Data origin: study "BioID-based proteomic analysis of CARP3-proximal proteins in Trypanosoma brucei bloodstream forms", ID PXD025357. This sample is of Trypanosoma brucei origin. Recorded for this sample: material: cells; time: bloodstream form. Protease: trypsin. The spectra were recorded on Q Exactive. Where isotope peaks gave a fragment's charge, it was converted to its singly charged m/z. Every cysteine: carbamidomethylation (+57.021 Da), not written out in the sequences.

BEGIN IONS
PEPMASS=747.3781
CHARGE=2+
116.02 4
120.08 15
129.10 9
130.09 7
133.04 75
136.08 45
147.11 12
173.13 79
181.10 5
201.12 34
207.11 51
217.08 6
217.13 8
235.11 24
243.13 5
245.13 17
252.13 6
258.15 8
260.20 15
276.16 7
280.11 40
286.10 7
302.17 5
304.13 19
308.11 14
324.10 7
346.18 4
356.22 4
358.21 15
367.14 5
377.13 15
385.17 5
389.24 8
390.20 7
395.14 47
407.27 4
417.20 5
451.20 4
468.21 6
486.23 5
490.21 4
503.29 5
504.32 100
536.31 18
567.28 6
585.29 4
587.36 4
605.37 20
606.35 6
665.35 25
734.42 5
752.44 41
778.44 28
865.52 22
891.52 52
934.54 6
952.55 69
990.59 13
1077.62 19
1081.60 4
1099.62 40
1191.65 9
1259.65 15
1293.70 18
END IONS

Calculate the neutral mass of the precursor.
1492.742 Da = 2 × (m/z − 1.00728).

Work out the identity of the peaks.
y1 +K = 147.11, y2 +L = 260.20, y3 +F = 407.27, y4 +P = 504.32, y5 +T = 605.37, y6 +F = 752.44, y7 +I = 865.52, y8 +S = 952.55, y9 +F = 1099.62, y10 +C = 1259.65, b2 +AY = 235.11, b3 +C = 395.14, y1-H2O = 129.10, y1-NH3 = 130.09, y6-H2O = 734.42, y8-H2O = 934.54, y9-H2O = 1081.60, b3-H2O = 377.13, a2 = 207.11, a3 = 367.14, int(SI-CO) = 173.13, int(SI) = 201.12, int(PF-CO) = 217.13, int(PF) = 245.13, int(CF-CO) = 280.11, int(CF) = 308.11, int(YC) = 324.10, int(FTP) = 346.18, int(PFL) = 358.21, immonium F = 120.08, immonium C(cam) = 133.04, immonium Y = 136.08

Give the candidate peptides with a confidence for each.
AYCFSIFTPFLK (prob. 99%)

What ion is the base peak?
That's y4 at m/z 504.32, in other words the last 4 residues (PFLK), charge 1+.